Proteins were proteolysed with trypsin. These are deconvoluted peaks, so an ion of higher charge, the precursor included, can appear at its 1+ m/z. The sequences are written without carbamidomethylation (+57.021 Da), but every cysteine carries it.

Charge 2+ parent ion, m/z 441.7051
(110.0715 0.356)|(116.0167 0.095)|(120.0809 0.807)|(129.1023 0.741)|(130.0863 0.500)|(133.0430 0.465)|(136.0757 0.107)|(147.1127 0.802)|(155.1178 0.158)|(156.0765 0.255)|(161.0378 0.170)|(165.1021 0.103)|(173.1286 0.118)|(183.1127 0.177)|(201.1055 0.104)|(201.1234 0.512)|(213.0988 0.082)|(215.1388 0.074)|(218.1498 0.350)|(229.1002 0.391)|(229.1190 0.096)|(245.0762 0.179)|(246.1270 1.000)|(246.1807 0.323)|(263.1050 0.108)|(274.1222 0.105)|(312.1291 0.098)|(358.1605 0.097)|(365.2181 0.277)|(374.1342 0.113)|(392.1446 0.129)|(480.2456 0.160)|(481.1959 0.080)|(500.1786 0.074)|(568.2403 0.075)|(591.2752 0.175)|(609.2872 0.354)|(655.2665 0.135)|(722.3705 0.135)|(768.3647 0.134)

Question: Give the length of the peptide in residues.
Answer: 7 amino acid residues.

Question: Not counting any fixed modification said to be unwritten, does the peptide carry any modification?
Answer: Negative.

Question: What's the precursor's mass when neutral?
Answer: 881.396 Da. Working: subtract the proton mass 1.00728 from the m/z, then multiply by 2.

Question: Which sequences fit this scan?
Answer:
#1 CLEDFAK - secure, 99%

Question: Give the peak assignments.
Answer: 147.1127 is y1+ | 218.1498 is y2+ | 365.2181 is y3+ | 480.2456 is y4+ | 609.2872 is y5+ | 722.3705 is y6+ | 274.1222 is b2+ | 129.1023 is y1-H2O+ | 130.0863 is y1-NH3+ | 201.1234 is y2-NH3+ | 591.2752 is y5-H2O+ | 500.1786 is b4-H2O+ | 133.0430 is a1+ | 246.1270 is a2+ | 245.0762 is internal ED | 263.1050 is internal DF | 358.1605 is internal LED | 374.1342 is internal EDF-H2O | 392.1446 is internal EDF | 120.0809 is imm. F

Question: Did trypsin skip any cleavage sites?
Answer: None were missed.

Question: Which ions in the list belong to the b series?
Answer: b2.

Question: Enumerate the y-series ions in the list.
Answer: y1, y2, y3, y4, y5 and y6.